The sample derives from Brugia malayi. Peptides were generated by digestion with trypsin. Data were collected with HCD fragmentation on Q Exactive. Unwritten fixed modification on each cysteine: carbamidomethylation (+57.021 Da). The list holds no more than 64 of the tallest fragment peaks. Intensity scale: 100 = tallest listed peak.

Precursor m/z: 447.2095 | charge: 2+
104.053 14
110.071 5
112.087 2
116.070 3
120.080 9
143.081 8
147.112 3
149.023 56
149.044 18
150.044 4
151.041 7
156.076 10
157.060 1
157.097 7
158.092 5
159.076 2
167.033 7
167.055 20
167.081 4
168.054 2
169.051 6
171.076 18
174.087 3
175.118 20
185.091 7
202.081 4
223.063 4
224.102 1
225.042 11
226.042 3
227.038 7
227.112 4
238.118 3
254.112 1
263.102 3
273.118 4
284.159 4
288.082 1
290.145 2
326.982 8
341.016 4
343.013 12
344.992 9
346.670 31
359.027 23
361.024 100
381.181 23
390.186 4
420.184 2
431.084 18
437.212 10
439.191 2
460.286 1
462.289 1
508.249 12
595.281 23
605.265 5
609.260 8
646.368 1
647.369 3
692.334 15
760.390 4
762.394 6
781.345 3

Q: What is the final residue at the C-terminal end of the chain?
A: Arginine, i.e. R.

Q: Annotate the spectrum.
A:
y1 175.118
y2 290.145
y3 437.212
y4 508.249
y5 595.281
y6 692.334
y6^2 346.670
y7^2 390.186
b3 202.081
y1-NH3 158.092
y2-NH3 273.118
y3-NH3 420.184
y7-H2O^2 381.181
b6-H2O 439.191
a3 174.087
imm. R-NH3 112.087
imm. F 120.080

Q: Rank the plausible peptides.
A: GGSPSAFDR
Assignment confidence: confident

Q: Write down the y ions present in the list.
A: y1, y2, y3, y4, y5, y6 and y7.